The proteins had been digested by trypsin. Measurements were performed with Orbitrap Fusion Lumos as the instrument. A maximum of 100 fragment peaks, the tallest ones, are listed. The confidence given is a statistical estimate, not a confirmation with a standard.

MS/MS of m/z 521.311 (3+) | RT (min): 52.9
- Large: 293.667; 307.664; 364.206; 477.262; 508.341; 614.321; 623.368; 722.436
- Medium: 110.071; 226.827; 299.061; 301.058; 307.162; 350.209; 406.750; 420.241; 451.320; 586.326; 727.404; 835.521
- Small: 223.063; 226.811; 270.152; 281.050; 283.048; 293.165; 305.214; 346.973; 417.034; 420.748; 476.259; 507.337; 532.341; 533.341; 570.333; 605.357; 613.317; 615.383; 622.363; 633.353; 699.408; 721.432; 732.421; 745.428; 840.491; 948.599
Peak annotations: y1 (451.32); y2 (508.34); y3 (623.37); y4 (722.44); y5 (835.52); y6 (948.60); b1 (420.24); b2 (477.26); b3 (614.32); b3^2 (307.66); b4 (727.40); b4^2 (364.21); b5 (840.49); b5^2 (420.75); y3-H2O (605.36); a3 (586.33); a4 (699.41); Imm-H (110.07); cleaved tag (305.21)
First choice: (tmtpro)-DGHLIVN(deam)GK(tmtpro)
Probability correct: 0.99
Alternatives: none in contention
Formula: C57[13C]14H118N14[15N]4O20
Calculated mass: 1560.9121 Da
Bonds covered: 8 of 8
Neutral mass: 1560.911 Da